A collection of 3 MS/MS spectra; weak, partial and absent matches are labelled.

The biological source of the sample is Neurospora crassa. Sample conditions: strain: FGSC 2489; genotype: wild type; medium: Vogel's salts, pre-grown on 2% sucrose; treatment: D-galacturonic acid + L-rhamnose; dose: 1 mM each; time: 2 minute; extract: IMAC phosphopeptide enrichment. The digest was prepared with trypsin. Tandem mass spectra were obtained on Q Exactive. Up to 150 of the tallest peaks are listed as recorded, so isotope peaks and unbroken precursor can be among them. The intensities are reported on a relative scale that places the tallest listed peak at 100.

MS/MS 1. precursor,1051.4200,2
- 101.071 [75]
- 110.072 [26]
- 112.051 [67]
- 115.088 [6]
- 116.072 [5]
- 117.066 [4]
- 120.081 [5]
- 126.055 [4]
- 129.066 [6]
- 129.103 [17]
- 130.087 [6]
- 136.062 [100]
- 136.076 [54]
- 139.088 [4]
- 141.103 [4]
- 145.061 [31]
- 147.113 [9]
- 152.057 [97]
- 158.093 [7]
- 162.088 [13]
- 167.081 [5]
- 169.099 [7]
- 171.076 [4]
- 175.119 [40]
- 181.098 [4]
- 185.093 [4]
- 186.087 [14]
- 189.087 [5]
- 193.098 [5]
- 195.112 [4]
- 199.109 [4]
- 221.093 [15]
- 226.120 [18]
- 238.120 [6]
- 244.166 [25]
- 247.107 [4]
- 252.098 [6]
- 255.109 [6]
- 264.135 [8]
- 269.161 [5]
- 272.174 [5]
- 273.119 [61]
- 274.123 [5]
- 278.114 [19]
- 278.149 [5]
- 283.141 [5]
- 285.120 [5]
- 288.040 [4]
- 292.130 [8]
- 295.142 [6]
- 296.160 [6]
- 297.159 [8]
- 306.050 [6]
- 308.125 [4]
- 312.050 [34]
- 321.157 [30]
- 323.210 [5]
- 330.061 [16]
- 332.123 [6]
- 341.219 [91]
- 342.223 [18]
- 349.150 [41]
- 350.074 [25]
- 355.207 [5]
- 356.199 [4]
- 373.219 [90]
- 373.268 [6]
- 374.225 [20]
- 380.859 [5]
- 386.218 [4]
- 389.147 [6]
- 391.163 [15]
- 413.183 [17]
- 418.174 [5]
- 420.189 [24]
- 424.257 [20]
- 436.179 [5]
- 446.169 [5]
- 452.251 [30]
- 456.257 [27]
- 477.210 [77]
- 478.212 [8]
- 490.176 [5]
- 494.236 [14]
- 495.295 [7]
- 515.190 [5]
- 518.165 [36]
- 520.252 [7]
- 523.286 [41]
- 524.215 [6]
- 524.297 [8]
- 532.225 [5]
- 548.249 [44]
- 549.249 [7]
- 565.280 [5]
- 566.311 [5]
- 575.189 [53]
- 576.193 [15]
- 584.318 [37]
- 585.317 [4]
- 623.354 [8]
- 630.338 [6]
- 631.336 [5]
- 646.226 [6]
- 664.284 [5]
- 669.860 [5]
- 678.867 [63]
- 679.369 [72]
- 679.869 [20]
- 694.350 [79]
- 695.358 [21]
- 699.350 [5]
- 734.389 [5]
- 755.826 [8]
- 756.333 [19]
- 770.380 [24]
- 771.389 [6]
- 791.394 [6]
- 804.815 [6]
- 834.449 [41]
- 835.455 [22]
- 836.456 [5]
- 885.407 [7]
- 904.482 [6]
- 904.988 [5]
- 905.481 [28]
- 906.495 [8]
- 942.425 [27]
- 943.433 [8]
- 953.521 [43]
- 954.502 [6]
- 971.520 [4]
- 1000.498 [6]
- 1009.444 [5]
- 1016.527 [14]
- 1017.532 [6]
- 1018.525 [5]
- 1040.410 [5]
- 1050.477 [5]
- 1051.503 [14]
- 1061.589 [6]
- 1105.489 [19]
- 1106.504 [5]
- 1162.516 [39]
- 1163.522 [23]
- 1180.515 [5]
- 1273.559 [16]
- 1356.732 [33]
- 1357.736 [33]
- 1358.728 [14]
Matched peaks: y1 +R (175.119) | y3 +PT (373.219) | y9 (1040.410) | y14²⁺ (804.815) | b2 +SG (145.061) | b3 +Q (273.119) | b4 +Y (436.179) | y1-NH3 (158.093) | y3-H2O (355.207) | y4-H3PO4 (456.257) | y5-H3PO4 (584.318) | y5-H2O (664.284) | y7-H3PO4 (770.380) | y8-H3PO4 (885.407) | y9-H3PO4 (942.425) | y10-H3PO4 (1105.489) | y11-H3PO4 (1162.516) | y14-H3PO4²⁺ (755.826) | b3-H2O (255.109) | b4-H2O (418.174) | a2 (117.066) | int(YGG) (278.114) | int(GQY) (349.150) | Q immonium (101.071) | Y immonium (136.076) | b3 iso1 (274.123) | y3 iso1 (374.225) | y5-H3PO4 iso1 (585.317) | y14-H3PO4²⁺ iso1 (756.333) | y7-H3PO4 iso1 (771.389) | y9-H3PO4 iso1 (943.433) | y11-H3PO4 iso1 (1163.522)
Candidate sequences: {"SGQYGGYQGYGDADQT(+79.97)PTR with an M+1 precursor": "98%"}
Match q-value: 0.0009
Organism: Neurospora crassa

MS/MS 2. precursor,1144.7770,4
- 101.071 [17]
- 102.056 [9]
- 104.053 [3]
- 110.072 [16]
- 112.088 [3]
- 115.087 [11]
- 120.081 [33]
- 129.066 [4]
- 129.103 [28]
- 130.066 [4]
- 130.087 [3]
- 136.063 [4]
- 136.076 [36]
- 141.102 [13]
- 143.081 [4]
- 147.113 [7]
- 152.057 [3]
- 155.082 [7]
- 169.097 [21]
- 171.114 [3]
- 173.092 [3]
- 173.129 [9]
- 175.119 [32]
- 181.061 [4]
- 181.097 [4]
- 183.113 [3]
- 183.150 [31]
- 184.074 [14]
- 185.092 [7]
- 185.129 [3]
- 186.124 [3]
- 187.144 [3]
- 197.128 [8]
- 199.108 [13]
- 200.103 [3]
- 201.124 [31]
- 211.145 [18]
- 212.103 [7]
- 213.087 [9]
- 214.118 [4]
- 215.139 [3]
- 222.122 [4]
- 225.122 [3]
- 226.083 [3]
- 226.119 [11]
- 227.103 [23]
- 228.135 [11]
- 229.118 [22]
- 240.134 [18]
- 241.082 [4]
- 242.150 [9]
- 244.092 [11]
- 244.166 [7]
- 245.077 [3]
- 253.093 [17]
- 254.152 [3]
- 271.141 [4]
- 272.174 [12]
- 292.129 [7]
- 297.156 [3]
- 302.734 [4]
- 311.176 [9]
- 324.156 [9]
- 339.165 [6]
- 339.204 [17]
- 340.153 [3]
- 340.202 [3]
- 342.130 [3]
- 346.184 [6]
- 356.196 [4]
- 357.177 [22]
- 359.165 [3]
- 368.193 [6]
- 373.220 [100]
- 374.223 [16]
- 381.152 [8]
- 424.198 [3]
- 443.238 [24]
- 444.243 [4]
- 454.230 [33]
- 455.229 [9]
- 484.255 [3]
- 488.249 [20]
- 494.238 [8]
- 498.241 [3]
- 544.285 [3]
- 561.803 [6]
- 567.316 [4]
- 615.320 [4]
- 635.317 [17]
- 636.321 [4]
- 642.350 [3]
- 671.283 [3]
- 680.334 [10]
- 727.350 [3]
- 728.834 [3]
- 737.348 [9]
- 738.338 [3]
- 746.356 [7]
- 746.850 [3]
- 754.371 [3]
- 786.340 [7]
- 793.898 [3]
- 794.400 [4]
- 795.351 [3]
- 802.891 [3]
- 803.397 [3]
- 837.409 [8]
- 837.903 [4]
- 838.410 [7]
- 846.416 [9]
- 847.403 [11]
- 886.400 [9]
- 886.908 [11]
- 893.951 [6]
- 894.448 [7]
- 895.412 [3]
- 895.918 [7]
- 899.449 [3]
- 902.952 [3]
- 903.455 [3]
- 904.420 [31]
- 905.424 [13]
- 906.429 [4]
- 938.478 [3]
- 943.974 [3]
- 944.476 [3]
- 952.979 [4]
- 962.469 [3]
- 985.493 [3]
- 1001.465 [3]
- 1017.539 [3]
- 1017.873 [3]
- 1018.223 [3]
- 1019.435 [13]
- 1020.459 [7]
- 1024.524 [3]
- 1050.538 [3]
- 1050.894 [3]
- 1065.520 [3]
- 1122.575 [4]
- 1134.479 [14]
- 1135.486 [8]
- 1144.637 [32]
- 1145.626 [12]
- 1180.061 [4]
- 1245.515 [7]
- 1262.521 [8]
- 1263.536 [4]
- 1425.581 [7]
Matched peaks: y1 +R (175.119) | y3 +PT (373.220) | y4 +D (488.249) | y5 +F (635.317) | y7 +PD (847.403) | y7²⁺ (424.198) | y8 +G (904.420) | y9 +D (1019.435) | y10 +D (1134.479) | y11 +Q (1262.521) | y12 +Y (1425.581) | b2 +DH (253.093) | b3 +Q (381.152) | b4 +L (494.238) | b11²⁺ (671.283) | b13²⁺ +TF (795.351) | b15²⁺ +IS (895.412) | b17²⁺ +LV (1001.465) | b18²⁺ +Q (1065.520) | y3-NH3 (356.196) | y8-H2O (886.400) | y11-NH3 (1245.515) | b8-H3PO4 (899.449) | b13-H3PO4²⁺ (746.356) | b13-H2O²⁺ (786.340) | b14-H3PO4²⁺ (802.891) | b15-H3PO4²⁺ (846.416) | b16-H3PO4²⁺ (902.952) | int(PEP) (324.156) | int(PIQ) (339.204) | int(DPE) (342.130) | int(QLD) (357.177) | int(QLDP) (454.230) | int(PIQDL) (567.316) | Q immonium (101.071) | E immonium (102.056) | H immonium (110.072) | R-NH3 immonium (112.088) | F immonium (120.081) | Y immonium (136.076) | y3 iso1 (374.223) | int(QLDP) iso1 (455.229) | y5 iso1 (636.321) | b14-H3PO4²⁺ iso1 (803.397) | b15²⁺ iso1 (895.918) | b16-H3PO4²⁺ iso1 (903.455) | y8 iso1 (905.424) | y8 iso2 (906.429) | y10 iso1 (1135.486)
Candidate sequences: {"DHQLS(+79.97)HKASQETFISLVQLDPEPIQDLYQDDGPDFDPTR with an M+1 precursor": "30%", "DHQLSHKAS(+79.97)QETFISLVQLDPEPIQDLYQDDGPDFDPTR with an M+1 precursor": "15%", "DHQLSHKASQET(+79.97)FISLVQLDPEPIQDLYQDDGPDFDPTR with an M+1 precursor": "15%", "DHQLSHKAS(+79.97)QETFISLVQ(+0.98)LDPEPIQDLYQDDGPDFDPTR": "10%", "anything else": "30%"}

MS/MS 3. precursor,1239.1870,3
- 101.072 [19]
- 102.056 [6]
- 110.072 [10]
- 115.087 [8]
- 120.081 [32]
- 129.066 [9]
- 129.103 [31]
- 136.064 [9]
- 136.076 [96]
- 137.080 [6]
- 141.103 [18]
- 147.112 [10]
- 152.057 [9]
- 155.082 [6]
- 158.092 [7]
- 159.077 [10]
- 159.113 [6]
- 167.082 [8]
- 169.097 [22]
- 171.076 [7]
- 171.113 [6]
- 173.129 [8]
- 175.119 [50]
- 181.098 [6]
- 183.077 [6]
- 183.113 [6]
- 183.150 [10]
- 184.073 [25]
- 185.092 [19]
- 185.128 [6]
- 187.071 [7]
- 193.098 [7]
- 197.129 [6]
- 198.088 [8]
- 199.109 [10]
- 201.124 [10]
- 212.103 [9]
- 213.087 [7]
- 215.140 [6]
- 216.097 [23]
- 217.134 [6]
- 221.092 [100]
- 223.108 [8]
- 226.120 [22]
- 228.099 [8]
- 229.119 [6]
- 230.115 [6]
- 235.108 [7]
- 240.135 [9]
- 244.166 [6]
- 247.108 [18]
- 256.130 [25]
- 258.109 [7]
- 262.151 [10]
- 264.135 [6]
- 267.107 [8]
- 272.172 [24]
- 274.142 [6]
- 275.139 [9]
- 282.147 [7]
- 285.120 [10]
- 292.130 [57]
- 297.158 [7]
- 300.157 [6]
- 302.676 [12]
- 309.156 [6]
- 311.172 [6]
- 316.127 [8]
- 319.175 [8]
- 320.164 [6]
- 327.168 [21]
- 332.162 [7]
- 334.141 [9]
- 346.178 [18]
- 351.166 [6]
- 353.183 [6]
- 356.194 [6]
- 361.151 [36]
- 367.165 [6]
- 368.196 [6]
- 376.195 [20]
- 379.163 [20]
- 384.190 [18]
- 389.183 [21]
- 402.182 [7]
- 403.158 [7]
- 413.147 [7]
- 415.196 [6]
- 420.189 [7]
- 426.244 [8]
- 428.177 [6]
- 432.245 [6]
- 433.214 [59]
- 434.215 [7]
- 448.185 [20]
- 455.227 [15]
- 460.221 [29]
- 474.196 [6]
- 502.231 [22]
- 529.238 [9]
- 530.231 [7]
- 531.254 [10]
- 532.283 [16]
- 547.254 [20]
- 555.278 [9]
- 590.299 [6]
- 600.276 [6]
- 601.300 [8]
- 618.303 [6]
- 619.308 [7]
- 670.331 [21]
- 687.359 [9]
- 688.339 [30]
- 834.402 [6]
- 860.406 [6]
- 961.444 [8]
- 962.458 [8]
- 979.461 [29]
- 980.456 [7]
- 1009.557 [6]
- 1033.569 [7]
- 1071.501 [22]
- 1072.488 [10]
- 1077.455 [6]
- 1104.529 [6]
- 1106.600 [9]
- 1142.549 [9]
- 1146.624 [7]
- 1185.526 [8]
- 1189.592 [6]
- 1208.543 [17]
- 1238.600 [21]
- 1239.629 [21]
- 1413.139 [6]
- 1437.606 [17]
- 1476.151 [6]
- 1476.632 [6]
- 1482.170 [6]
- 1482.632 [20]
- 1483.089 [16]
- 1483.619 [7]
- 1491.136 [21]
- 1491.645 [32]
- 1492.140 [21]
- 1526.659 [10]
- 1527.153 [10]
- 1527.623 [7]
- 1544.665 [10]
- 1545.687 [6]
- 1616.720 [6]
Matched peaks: y1 +R (175.119) | y2 +S (262.151) | y3 +G (319.175) | y4 +G (376.195) | y5 +G (433.214) | y6 +V (532.283) | y7 +S (619.308) | y10 +YQS(+79.97) (1077.455) | b2 +YG (221.092) | b3 +A (292.130) | b4 +S (379.163) | y1-NH3 (158.092) | y7-H2O (601.300) | y8-H3PO4 (688.339) | y10-H3PO4 (979.461) | y12-H3PO4 (1208.543) | y14-H3PO4 (1437.606) | y26-NH3²⁺ (1483.089) | y27-H3PO4²⁺ (1491.136) | y28-H3PO4²⁺ (1526.659) | b4-H2O (361.151) | b5-H2O (448.185) | b6-H2O (547.254) | a2 (193.098) | a3 (264.135) | a4 (351.166) | int(GA) (129.066) | int(AP-CO) (141.103) | int(AS) (159.077) | int(PS-H2O) (167.082) | int(AP) (169.097) | int(VA) (171.113) | int(PS) (185.092) | int(GAS-H2O) (198.088) | int(NP) (212.103) | int(GAS) (216.097) | int(APS) (256.130) | int(SSV) (274.142) | int(PSEN) (428.177) | int(DNPF) (474.196) | Q immonium (101.072) | E immonium (102.056) | F immonium (120.081) | Y immonium (136.076) | Y immonium iso1 (137.080) | y5 iso1 (434.215) | y10-H3PO4 iso1 (980.456) | y27-H3PO4²⁺ iso1 (1491.645) | y27-H3PO4²⁺ iso2 (1492.140) | y28-H3PO4²⁺ iso1 (1527.153)
Candidate sequences: {"YGASSVAPSENPFRQDNPFDNDNDYQS(+79.97)SVGGGSR with an M+1 precursor": "60%", "YGASSVAPSENPFRQDNPFDNDNDYQSS(+79.97)VGGGSR with an M+1 precursor": "30%"}
Organism: Neurospora crassa